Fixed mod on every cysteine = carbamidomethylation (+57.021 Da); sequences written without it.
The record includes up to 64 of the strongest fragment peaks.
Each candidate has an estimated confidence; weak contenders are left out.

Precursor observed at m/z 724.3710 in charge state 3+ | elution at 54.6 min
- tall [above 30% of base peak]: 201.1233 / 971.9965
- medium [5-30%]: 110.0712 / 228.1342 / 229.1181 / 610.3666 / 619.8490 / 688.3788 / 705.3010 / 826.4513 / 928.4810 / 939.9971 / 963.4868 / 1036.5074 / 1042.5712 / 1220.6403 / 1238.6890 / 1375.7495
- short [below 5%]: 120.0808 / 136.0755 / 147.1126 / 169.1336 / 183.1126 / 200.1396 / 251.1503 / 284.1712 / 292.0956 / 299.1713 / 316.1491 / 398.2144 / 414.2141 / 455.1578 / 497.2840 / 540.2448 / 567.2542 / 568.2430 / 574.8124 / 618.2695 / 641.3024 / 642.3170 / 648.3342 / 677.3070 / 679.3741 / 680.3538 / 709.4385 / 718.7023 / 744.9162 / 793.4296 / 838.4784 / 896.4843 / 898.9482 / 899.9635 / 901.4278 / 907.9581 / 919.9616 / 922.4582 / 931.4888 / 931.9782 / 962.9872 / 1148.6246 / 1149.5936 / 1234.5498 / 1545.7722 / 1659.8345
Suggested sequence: DLSGM[Oxidation]YIHPVGFEVLVNHK
Assignment confidence: 99%
Mods: oxidation on M5
Theoretical neutral mass: 2170.0881 Da
Matched intensity: 79%
Bond coverage: 15 of 18
Measured neutral mass: 2170.091 Da
Residues the ladder does not order: D1-L2, P9-V10, G11-F12
Ions assigned: [(147.11, "y1"), (284.17, "y2"), (398.21, "y3"), (497.28, "y4"), (610.37, "y5"), (709.44, "y6"), (838.48, "y7"), (1042.57, "y9"), (1238.69, "y11"), (619.85, "y11++"), (1375.75, "y12"), (688.38, "y12++"), (744.92, "y13++"), (826.45, "y14++"), (899.96, "y15++"), (928.48, "y16++"), (972.00, "y17++"), (648.33, "y17+++"), (229.12, "b2"), (316.15, "b3"), (679.37, "y12-H2O++"), (896.48, "y16-CH4SO++"), (919.96, "y16-NH3++"), (940.00, "y17-CH4SO++"), (962.99, "y17-H2O++"), (963.49, "y17-NH3++"), (201.12, "a2"), (251.15, "IH internal"), (292.10, "SGM[Oxidation] internal"), (414.21, "YIH internal"), (455.16, "SGM[Oxidation]Y internal"), (110.07, "imm(H)"), (120.08, "imm(F)"), (136.08, "imm(Y)")]

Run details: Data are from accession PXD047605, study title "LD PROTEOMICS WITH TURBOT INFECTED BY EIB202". The biological material was derived from Scophthalmus maximus. The sample: material: liver lipid droplets; time: 48 hours post-injection; treatment: PBS injection (control). Digestion was done with trypsin. The mass spectrometer used was Q Exactive HF, with HCD as the fragmentation method.